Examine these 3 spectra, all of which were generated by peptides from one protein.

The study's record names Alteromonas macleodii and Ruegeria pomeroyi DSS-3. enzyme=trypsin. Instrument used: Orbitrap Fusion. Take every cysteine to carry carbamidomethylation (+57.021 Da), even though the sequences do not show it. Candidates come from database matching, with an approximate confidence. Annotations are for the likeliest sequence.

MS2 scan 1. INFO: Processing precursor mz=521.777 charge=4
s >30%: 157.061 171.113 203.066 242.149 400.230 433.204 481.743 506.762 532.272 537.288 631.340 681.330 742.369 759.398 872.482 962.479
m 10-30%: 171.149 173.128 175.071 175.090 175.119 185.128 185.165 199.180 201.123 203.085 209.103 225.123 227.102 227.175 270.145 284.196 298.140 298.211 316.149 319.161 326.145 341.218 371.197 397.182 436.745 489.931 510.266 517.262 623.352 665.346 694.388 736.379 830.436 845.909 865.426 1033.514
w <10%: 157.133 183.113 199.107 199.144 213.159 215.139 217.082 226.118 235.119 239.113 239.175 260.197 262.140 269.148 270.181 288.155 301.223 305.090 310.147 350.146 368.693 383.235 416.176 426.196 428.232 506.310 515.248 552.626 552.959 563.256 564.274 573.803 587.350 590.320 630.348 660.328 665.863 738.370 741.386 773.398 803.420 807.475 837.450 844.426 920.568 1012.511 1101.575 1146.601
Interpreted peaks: 175.119 (y1); 400.230 (y3); 537.288 (y4); 269.148 (y4++); 665.346 (y5); 736.379 (y6); 368.693 (y6++); 865.426 (y7); 962.479 (y8); 481.743 (y8++); 1033.514 (y9); 517.262 (y9++); 1146.601 (y10); 573.803 (y10++); 630.348 (y11++); 665.863 (y12++); 489.931 (y13+++); 552.626 (y15+++); 590.320 (y16+++); 203.066 (b2); 316.149 (b3); 298.140 (b3-H2O); 175.071 (a2); 288.155 (a3); 298.211 (internal-ALL); 326.145 (internal-STH); 397.182 (internal-STHA); 426.196 (internal-PEAQ); 563.256 (internal-PEAQH); 552.959 (y15+++ isotope)
Possible sequences:
#1 SDLISTHALLAPEAQHPQR (confident)

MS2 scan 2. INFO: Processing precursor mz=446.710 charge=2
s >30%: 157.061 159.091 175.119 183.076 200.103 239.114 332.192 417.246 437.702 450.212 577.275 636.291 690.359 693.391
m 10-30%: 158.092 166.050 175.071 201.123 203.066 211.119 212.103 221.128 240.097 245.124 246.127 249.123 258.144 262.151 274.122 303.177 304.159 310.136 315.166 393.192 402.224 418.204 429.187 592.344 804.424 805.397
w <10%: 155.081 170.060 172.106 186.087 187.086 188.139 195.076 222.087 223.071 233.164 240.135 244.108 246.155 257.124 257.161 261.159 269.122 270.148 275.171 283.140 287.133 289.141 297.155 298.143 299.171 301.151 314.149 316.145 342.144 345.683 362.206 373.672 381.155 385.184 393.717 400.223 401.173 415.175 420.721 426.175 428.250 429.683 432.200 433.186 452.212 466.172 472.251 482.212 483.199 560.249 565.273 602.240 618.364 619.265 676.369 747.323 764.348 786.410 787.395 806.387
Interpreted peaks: 175.119 (y1); 304.159 (y2); 417.246 (y3); 577.275 (y4); 289.141 (y4++); 690.359 (y5); 345.683 (y5++); 203.066 (b2); 158.092 (y1-NH3); 287.133 (y2-NH3); 560.249 (y4-NH3); 298.143 (b3-H2O); 175.071 (a2)
Possible sequences:
#1 SDLCIER (probable)
Likely also present: QQWGMSR [z=2] - 257.124 (b2); 262.151 (y2); 393.192 (y3); 450.212 (y4); 636.291 (y5); 764.348 (y6)

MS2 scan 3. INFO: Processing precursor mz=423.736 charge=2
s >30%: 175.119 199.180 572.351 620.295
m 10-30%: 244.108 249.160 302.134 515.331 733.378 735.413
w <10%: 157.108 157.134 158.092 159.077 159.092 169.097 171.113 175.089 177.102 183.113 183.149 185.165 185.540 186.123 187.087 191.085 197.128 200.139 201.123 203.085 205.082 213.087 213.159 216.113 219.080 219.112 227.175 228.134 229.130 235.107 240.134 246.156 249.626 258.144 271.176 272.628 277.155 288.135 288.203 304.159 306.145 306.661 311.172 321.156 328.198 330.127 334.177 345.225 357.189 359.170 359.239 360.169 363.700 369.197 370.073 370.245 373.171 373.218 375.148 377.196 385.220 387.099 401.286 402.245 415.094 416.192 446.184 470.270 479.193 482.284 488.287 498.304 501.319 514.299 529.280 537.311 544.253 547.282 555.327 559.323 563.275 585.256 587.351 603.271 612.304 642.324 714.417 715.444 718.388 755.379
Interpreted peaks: 175.119 (y1); 246.156 (y2); 377.196 (y3); 563.275 (y4); 620.295 (y5); 733.378 (y6); 227.175 (b2); 157.108 (y1-H2O); 158.092 (y1-NH3); 229.130 (y2-NH3); 360.169 (y3-NH3); 603.271 (y5-NH3); 199.180 (a2); 171.113 (internal-IG); 175.089 (internal-MA-CO); 203.085 (internal-MA); 216.113 (internal-GW-CO); 244.108 (internal-GW); 357.189 (internal-IGW); 375.148 (internal-GWM); 446.184 (internal-GWMA); 159.092 (Imm-W)
Possible sequences:
#1 IIGWMAR (confident)

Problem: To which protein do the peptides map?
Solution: Serine protease (SPO2645, Q5LQ51, Ruegeria pomeroyi).

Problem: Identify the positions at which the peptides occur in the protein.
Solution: SDLISTHALLAPEAQHPQR (24-42), SDLCIER (43-49), IIGWMAR (320-326).

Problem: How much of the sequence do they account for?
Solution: 33 of 327 residues, which is 10%.